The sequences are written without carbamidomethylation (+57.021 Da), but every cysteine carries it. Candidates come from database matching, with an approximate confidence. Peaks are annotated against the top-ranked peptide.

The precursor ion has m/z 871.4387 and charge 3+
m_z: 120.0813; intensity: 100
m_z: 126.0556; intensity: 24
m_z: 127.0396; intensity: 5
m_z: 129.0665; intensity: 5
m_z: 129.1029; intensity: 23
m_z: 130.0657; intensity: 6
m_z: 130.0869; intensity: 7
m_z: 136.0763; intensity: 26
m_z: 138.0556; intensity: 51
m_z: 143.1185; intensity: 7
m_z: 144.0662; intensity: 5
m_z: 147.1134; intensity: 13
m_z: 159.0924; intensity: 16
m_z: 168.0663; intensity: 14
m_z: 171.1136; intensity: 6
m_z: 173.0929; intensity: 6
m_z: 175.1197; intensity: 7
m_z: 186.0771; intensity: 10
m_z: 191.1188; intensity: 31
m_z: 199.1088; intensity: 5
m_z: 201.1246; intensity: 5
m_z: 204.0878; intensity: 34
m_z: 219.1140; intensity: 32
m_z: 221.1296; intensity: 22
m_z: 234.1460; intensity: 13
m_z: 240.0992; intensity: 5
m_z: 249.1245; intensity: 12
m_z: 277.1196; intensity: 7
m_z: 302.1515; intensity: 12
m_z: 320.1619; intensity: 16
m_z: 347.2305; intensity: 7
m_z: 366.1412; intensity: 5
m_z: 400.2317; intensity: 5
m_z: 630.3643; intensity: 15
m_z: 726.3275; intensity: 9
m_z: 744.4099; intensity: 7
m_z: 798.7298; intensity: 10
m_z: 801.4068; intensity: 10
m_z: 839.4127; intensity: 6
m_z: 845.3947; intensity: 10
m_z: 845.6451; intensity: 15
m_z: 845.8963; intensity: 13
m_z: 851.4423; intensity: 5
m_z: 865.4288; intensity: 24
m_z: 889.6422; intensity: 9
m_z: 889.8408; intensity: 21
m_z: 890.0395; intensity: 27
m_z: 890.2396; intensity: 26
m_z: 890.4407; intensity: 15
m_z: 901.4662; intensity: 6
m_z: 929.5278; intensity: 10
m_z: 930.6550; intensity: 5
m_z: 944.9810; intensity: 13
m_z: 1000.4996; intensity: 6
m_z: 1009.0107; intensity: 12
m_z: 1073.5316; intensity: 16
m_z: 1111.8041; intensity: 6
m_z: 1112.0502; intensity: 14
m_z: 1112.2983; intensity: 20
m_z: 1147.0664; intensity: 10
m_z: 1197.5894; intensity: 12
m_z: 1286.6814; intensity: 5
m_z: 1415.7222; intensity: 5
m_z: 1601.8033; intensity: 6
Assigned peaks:
147.1134 → y1
234.1460 → y2
347.2305 → y3
630.3643 → y5
744.4099 → y6
929.5278 → y8
1286.6814 → y11
1415.7222 → y12
1601.8033 → y13
801.4068 → y13^2
901.4662 → y15^2
944.9810 → y16^2
1009.0107 → y17^2
1073.5316 → y18^2
1147.0664 → y19^2
1197.5894 → y20^2
798.7298 → y20^3
219.1140 → b2
320.1619 → b3
129.1029 → y1-H2O
130.0869 → y1-NH3
1000.4996 → y17-NH3^2
302.1515 → b3-H2O
191.1188 → a2
865.4288 → p-H2O^3
143.1185 → internal LG-CO
171.1136 → internal LG
173.0929 → internal AT
201.1246 → internal TV
221.1296 → internal TF-CO
249.1245 → internal TF
277.1196 → internal FE
120.0813 → imm. F
159.0924 → imm. W
Candidate: FATFEQSTVWEDELGKNPWLSK - confident, 99%
Theoretical neutral mass: 2611.2595 Da
Share of listed intensity explained: 55%
Bond coverage: 15 of 21
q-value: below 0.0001
Protein match: ATP-citrate synthase (A0A8R2R5N8)
Protein positions: 30-51
Species: Bombyx mori
Neutral mass: 2611.294 Da
Order not shown by the fragments: F1-A2, T8-V9, D12-L14, G15-K16, P18-W19

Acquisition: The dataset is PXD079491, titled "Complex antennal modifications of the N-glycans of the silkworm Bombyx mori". The biological source of the sample is Bombyx mori. Conditions of this sample: extract: HILIC glycopeptide enrichment, trypsin in-solution digest. Protein cleavage by trypsin. Peptides were fragmented with HCD and the spectra were recorded on Q Exactive HF.